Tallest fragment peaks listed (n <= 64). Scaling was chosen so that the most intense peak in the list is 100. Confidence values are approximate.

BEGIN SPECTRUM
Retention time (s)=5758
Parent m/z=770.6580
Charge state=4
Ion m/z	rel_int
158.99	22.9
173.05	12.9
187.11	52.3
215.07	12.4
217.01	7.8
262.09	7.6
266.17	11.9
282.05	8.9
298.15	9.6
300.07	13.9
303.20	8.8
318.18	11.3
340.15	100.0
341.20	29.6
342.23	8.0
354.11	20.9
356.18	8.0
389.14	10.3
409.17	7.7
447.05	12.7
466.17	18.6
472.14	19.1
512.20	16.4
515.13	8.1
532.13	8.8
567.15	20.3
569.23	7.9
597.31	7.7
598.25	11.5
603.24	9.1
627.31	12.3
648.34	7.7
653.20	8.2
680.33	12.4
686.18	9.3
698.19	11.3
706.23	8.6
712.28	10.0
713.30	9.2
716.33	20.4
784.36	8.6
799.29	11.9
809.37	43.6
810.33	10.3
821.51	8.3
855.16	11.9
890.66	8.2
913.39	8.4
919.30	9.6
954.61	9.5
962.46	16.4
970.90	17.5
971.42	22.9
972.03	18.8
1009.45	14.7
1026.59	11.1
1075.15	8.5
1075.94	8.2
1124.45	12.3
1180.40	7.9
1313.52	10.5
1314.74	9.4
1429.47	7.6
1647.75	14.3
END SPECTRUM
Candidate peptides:
1. DVTDTTALITWSKPLAEIDSIELTYGVK: 90%
Molecular formula: C139H223N31O47
Bond coverage: 11 of 27
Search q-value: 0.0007
Residues the ladder does not order: D1-V2, T3-T5, T6-L8, I9-K13, P14-I18, S20-I21, G26-K28
Peak identities: 187.11 (a2); 809.37 (y7); 158.99 (W immonium); 567.15 (y5); 466.17 (y4); 1009.45 (y9); 1647.75 (y15); 215.07 (b2); 680.33 (y6); 1124.45 (y10); 799.29 (b8-H2O); 810.33 (y7 13C); 298.15 (b3-H2O); 686.18 (b7-H2O); 532.13 (b5); 303.20 (y3); 409.17 (b8++)

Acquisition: For digestion, trypsin was used. Ion dissociation was performed by HCD. MS2 resolution: low (0.5 m/z tolerance).